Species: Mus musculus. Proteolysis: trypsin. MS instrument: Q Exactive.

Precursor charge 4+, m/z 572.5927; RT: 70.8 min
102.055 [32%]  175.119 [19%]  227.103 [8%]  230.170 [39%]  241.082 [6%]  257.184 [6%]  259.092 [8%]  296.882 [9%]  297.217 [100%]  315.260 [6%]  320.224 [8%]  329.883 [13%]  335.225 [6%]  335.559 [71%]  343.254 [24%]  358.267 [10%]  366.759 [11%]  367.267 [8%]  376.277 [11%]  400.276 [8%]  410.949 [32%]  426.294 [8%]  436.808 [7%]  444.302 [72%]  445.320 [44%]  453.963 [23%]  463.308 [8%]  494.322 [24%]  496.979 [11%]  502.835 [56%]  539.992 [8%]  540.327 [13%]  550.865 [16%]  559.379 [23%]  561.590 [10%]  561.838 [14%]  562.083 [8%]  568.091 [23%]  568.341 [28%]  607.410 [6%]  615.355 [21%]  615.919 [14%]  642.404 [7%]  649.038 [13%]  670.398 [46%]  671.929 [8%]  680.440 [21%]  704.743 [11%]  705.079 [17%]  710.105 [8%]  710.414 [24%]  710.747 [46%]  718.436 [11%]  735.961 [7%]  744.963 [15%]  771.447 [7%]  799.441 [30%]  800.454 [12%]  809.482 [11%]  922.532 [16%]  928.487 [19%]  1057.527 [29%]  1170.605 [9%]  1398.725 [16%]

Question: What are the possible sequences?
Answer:
1) (tmt)-LTPEEEEILN(deam)K(tmt)K(tmt)R - almost certain, 99%

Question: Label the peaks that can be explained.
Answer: 297.217 [y3+++], 444.302 [b2], 335.559 [y4+++], 502.835 [y4++], 670.398 [b4], 445.320 [y3++], 230.170 [intact tag], 102.055 [immonium E], 410.949 [y6+++], 799.441 [b5], 1057.527 [b7], 568.341 [precursor-NH3++++], 343.254 [b1], 494.322 [y4-NH3++], 453.963 [y7+++], 568.091 [precursor-H2O++++], 559.379 [y5++], 680.440 [y7++], 615.355 [y11+++], 175.119 [y1], 928.487 [b6], 705.079 [b12+++], 550.865 [y5-NH3++], 922.532 [y11++], 1398.725 [b10], 744.963 [y8++], 615.919 [y6++], 540.327 [y9+++ isotope], 649.038 [y12+++], 496.979 [y8+++], 809.482 [y9++], 1170.605 [b8], 426.294 [b2-H2O], 227.103 [internal PE], 671.929 [y7-NH3++], 259.092 [internal EE], 539.992 [y9+++], 771.447 [a5], 735.961 [y8-H2O++], 642.404 [a4], 436.808 [y3-NH3++], 315.260 [a1], 241.082 [internal EE-H2O], 607.410 [y6-NH3++]